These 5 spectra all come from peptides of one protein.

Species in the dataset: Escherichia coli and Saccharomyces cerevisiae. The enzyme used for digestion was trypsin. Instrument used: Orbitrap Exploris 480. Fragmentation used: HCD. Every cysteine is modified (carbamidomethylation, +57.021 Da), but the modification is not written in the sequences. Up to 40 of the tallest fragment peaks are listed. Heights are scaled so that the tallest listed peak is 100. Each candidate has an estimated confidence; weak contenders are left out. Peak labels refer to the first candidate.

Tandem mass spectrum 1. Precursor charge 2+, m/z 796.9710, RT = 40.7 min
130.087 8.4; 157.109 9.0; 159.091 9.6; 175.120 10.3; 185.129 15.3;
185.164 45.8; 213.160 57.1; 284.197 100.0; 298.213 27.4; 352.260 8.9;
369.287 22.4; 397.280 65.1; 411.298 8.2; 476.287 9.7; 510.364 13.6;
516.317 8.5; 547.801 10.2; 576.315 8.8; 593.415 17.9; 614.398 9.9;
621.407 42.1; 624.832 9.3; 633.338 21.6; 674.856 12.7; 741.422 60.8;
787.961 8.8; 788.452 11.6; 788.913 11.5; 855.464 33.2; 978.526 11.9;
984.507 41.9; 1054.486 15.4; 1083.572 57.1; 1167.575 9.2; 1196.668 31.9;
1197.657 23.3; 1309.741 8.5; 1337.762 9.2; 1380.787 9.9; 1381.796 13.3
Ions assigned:
516.317 → y4
741.422 → y6 +PQ
855.464 → y7 +N
984.507 → y8 +E
1083.572 → y9 +V
1196.668 → y10 +I
1309.741 → y11 +L
1380.787 → y12 +A
213.160 → b2 +VI
284.197 → b3 +A
397.280 → b4 +L
510.364 → b5 +I
130.087 → y1-17
185.164 → a2
369.287 → a4
787.961 → p-18^2
788.452 → p-17^2
185.129 → int(IA)
298.213 → int(IAL)
411.298 → int(IALI)
1381.796 → y12+i
Suggested sequence: VIALIVENPQQQLK
Match probability: 0.99
Runners-up: none

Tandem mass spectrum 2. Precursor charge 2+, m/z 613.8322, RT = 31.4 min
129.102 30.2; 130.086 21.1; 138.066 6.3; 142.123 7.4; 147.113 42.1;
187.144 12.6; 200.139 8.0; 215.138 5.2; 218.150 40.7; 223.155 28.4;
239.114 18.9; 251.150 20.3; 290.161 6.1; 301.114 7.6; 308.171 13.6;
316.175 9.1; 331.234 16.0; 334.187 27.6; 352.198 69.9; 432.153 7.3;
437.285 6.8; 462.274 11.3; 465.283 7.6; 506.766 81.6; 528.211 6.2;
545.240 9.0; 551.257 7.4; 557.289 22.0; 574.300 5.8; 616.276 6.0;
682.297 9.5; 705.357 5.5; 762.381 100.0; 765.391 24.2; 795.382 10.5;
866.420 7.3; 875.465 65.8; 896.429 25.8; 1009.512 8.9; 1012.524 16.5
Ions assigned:
147.113 → y1 +K
218.150 → y2 +A
331.234 → y3 +L
462.274 → y4 +M
705.357 → y6 +NE
762.381 → y7 +G
875.465 → y8 +I
1012.524 → y9 +H
506.766 → y9^2
557.289 → y10^2 +T
215.138 → b2 +LT
352.198 → b3 +H
465.283 → b4 +I
765.391 → b7 +GNE
896.429 → b8 +M
1009.512 → b9 +L
129.102 → y1-18
130.086 → y1-17
200.139 → y2-18
334.187 → b3-18
187.144 → a2
437.285 → a4
223.155 → int(HI-28)
239.114 → int(TH)
251.150 → int(HI)
301.114 → int(GNE)
308.171 → int(HIG)
432.153 → int(GNEM)
Suggested sequence: LTHIGNEMLAK
Match probability: 0.99
Runners-up: none

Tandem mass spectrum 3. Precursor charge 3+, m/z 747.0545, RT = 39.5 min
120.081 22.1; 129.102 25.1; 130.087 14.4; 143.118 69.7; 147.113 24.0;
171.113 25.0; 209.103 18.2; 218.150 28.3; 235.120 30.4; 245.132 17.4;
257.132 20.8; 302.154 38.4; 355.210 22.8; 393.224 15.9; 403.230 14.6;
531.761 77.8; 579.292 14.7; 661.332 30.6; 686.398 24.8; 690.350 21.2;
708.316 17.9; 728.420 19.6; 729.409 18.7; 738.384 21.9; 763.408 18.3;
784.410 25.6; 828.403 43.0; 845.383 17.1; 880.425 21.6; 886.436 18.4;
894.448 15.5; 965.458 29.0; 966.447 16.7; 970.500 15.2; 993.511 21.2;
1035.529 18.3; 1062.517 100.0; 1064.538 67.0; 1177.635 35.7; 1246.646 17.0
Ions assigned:
147.113 → y1 +K
218.150 → y2 +A
355.210 → y3 +H
828.403 → y7
965.458 → y8 +H
1062.517 → y9 +P
531.761 → y9^2
1246.646 → y11 +AI
784.410 → y14^2 +HAI
690.350 → y18^3
171.113 → b2 +GI
302.154 → b3 +M
880.425 → b8
993.511 → b9 +I
1177.635 → b11 +AI
886.436 → b16^2
129.102 → y1-18
130.087 → y1-17
579.292 → y10-18^2
143.118 → a2
209.103 → int(HA)
235.120 → int(PH)
245.132 → int(IM)
393.224 → int(HAIA)
708.316 → int(PHCEAI)
Suggested sequence: GIMLEQHAIAIPHCEAIHAK
Match probability: 0.99
Runners-up: none

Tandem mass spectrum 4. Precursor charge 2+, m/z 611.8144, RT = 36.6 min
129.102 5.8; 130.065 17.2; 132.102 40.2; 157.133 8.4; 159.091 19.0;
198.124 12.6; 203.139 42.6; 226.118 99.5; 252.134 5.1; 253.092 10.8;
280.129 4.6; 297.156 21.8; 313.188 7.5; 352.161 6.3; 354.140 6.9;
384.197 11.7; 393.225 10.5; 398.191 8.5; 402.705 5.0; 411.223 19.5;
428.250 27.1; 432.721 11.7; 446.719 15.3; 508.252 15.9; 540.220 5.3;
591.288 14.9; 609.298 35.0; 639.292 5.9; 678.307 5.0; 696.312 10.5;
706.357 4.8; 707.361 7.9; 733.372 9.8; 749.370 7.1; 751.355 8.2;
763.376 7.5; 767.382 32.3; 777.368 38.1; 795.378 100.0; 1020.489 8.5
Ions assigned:
132.102 → y1 +L
203.139 → y2 +A
428.250 → y4 +PQ
393.225 → b4
508.252 → b5 +D
609.298 → b6 +T
795.378 → b7 +W
398.191 → b7^2
446.719 → b8^2 +P
1020.489 → b9 +Q
313.188 → y3-18
411.223 → y4-17
591.288 → b6-18
777.368 → b7-18
129.102 → a2
767.382 → a7
198.124 → int(PQ-28)
226.118 → int(PQ)
253.092 → int(HD)
297.156 → int(PQA)
352.161 → int(VHD)
354.140 → int(HDT)
540.220 → int(HDTW)
159.091 → immonium W
Suggested sequence: GVVHDTWPQAL
Match probability: 0.99
Runners-up: none

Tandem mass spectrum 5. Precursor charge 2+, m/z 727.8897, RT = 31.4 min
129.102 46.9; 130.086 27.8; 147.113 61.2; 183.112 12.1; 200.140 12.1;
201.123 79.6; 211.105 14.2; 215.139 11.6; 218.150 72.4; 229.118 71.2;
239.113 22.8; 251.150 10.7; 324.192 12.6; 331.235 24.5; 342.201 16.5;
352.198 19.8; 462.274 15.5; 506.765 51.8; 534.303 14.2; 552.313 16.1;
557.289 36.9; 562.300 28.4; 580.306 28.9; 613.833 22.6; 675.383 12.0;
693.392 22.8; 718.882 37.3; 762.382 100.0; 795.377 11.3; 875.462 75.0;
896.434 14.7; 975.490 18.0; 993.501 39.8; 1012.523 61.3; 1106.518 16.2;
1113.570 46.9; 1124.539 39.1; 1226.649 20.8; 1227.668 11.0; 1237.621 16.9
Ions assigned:
147.113 → y1 +K
218.150 → y2 +A
331.235 → y3 +L
462.274 → y4 +M
762.382 → y7 +GNE
875.462 → y8 +I
1012.523 → y9 +H
506.765 → y9^2
1113.570 → y10 +T
557.289 → y10^2
1226.649 → y11 +L
613.833 → y11^2
229.118 → b2 +EV
342.201 → b3 +L
580.306 → b5 +TH
693.392 → b6 +I
993.501 → b9 +GNE
1124.539 → b10 +M
1237.621 → b11 +L
129.102 → y1-18
130.086 → y1-17
200.140 → y2-18
211.105 → b2-18
324.192 → b3-18
562.300 → b5-18
675.383 → b6-18
975.490 → b9-18
201.123 → a2
552.313 → a5
718.882 → p-18^2
215.139 → int(LT)
239.113 → int(TH)
251.150 → int(HI)
352.198 → int(LTH)
Suggested sequence: EVLTHIGNEMLAK
Match probability: 0.99
Runners-up: none

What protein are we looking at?
PTS system galactitol-specific EIIA component (gatA, P69814, Escherichia coli).

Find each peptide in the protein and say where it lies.
EVLTHIGNEMLAK (17-29), LTHIGNEMLAK (19-29), GVVHDTWPQAL (30-40), GIMLEQHAIAIPHCEAIHAK (50-69), VIALIVENPQQQLK (98-111).

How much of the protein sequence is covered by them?
Sequence coverage is 39% (58 of 150 residues).